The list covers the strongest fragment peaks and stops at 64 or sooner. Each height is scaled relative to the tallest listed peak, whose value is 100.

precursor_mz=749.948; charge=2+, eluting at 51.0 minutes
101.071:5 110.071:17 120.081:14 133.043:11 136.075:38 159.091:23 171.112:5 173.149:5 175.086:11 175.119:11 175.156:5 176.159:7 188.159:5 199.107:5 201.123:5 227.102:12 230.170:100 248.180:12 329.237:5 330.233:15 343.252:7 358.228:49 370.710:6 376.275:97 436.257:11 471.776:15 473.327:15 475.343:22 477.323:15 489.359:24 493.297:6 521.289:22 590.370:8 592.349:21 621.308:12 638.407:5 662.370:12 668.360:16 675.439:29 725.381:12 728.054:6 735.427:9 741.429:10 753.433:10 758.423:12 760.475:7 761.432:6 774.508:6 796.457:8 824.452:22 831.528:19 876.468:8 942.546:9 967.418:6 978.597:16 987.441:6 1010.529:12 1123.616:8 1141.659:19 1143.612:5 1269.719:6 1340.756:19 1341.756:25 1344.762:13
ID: [+229.1629]-QYFGVWLK[+229.1629] (prob. 99%)
Modified residues: a TMT 6/10/11-plex tag on the N-terminus and a TMT 6/10/11-plex tag on K8 | Molecular formula: C69[13C]8H113N13[15N]2O15 | Monoisotopic mass: 1497.8750 Da | Organism: Oceanidesulfovibrio marinus | Precursor neutral mass: 1497.881 Da
Assigned peaks:
101.071 5 Imm-Q
110.071 17 ?
120.081 14 Imm-F
133.043 11 ?
136.075 38 Imm-Y
159.091 23 Imm-W
171.112 5 ?
173.149 5 ?
175.086 11 ?
175.119 11 ?
175.156 5 ?
176.159 7 ?
188.159 5 ?
199.107 5 ?
201.123 5 ?
227.102 12 ?
230.170 100 cleaved tag
248.180 12 ?
329.237 5 ?
330.233 15 a1
343.252 7 ?
358.228 49 b1
370.710 6 ?
376.275 97 y1
436.257 11 ?
471.776 15 ?
473.327 15 ?
475.343 22 ?
477.323 15 ?
489.359 24 y2
493.297 6 a2
521.289 22 b2
590.370 8 ?
592.349 21 ?
621.308 12 ?
638.407 5 ?
662.370 12 ?
668.360 16 b3
675.439 29 y3
725.381 12 b4
728.054 6 ?
735.427 9 ?
741.429 10 precursor-NH3 2+
753.433 10 ?
758.423 12 ?
760.475 7 ?
761.432 6 ?
774.508 6 y4
796.457 8 a5
824.452 22 b5
831.528 19 y5
876.468 8 ?
942.546 9 ?
967.418 6 ?
978.597 16 y6
987.441 6 ?
1010.529 12 b6
1123.616 8 b7
1141.659 19 y7
1143.612 5 ?
1269.719 6 ?
1340.756 19 ?
1341.756 25 ?
1344.762 13 ?

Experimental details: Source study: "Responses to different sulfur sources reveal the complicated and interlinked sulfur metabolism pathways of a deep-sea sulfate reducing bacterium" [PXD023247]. Species: Oceanidesulfovibrio marinus. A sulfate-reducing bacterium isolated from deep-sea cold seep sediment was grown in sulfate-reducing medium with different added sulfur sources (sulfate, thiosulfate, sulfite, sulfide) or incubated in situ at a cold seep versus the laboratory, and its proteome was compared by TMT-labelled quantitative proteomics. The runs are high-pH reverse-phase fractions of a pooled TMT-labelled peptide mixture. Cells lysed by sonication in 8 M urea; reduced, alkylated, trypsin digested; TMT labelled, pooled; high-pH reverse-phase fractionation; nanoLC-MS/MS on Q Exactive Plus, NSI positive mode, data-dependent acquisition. Sample details: run type: fraction series; strain: CS1; material: cells. Enzymatic digestion was performed using trypsin. The instrument in this experiment was Q Exactive Plus; ions were fragmented by HCD.